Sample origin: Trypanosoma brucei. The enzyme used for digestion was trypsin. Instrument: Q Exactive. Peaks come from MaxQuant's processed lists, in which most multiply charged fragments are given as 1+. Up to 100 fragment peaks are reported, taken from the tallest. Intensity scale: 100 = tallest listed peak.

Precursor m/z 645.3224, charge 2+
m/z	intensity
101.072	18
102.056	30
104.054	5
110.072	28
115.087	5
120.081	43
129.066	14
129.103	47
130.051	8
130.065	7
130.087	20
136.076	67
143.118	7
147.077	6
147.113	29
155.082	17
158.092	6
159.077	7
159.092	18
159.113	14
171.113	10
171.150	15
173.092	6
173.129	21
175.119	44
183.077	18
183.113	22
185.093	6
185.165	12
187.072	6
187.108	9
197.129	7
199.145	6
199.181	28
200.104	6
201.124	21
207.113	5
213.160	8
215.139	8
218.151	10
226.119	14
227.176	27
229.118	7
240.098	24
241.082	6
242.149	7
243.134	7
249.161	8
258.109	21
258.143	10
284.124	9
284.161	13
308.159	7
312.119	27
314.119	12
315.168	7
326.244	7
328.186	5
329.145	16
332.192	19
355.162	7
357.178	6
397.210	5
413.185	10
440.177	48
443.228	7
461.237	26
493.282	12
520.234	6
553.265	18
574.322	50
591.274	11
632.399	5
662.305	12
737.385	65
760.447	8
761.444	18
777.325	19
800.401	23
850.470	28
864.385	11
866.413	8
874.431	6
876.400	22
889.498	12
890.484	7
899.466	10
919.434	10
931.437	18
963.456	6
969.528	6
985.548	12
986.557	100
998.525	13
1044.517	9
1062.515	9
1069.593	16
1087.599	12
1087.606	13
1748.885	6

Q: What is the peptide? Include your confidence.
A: [-17.0265]-QAEQLYLENAK
Posterior probability: 99%

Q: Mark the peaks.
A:
* 147.113 = y1
* 218.151 = y2
* 332.192 = y3
* 461.237 = y4
* 574.322 = y5
* 737.385 = y6
* 850.470 = y7
* 183.077 = b2
* 312.119 = b3
* 440.177 = b4
* 553.265 = b5
* 129.103 = y1-H2O
* 130.087 = y1-NH3
* 201.124 = y2-NH3
* 315.168 = y3-NH3
* 443.228 = y4-H2O
* 155.082 = a2
* 284.124 = a3
* 329.145 = int(AEQ)
* 357.178 = int(LEN)
* 101.072 = imm(Q)
* 102.056 = imm(E)
* 136.076 = imm(Y)

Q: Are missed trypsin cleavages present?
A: No missed sites.

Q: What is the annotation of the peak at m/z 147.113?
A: That's y1 at m/z 147.113, in other words the last residue (K), charge 1+.